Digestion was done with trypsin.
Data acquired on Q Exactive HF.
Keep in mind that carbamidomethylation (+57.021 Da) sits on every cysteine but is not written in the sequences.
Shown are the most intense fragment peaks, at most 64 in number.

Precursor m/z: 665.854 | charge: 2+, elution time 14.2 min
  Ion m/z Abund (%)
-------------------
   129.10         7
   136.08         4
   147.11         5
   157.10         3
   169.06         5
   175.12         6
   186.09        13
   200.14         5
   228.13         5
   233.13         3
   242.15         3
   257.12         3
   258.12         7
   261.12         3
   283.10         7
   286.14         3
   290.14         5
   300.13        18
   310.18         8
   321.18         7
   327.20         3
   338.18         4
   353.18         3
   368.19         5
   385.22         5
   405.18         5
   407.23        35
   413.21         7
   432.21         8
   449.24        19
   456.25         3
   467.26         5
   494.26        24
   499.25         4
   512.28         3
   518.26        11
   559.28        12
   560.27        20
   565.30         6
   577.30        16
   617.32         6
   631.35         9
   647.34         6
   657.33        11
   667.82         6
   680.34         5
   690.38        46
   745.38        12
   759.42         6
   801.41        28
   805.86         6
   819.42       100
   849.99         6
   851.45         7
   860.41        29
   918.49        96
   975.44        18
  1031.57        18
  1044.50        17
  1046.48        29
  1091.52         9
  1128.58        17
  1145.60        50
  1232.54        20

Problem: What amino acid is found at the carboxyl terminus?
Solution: Residue: lysine (K).

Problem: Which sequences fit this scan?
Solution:
  GQNLVEIQQSSK | very strong, 99%

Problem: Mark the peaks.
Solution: y1-H2O (129.10), y1 (147.11), b2-NH3 (169.06), b2 (186.09), internal-NL-CO (200.14), internal-NL (228.13), internal-IQ (242.15), internal-QQ (257.12), b3-NH3 (283.10), b3 (300.13), y3 (321.18), internal-NLV (327.20), a4 (385.22), b4 (413.21), y4-NH3 (432.21), y4 (449.24), internal-NLVE (456.25), internal-EIQQ (499.25), b5 (512.28), y5-H2O (559.28), y5-NH3 (560.27), y5 (577.30), precursor-NH3^2 (657.33), y6 (690.38), y7-H2O (801.41), y7 (819.42), y8 (918.49), y9 (1031.57), y10-NH3 (1128.58)

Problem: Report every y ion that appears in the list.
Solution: y1, y3, y4, y5, y6, y7, y8 and y9.

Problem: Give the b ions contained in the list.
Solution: b2, b3, b4 and b5.

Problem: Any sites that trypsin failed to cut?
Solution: Missed cleavages: none.

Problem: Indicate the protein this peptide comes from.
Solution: K Homology domain-containing protein (PPAR00522_LOCUS8358, A0A7S0UXS2, Polytomella parva), residues 246 to 257.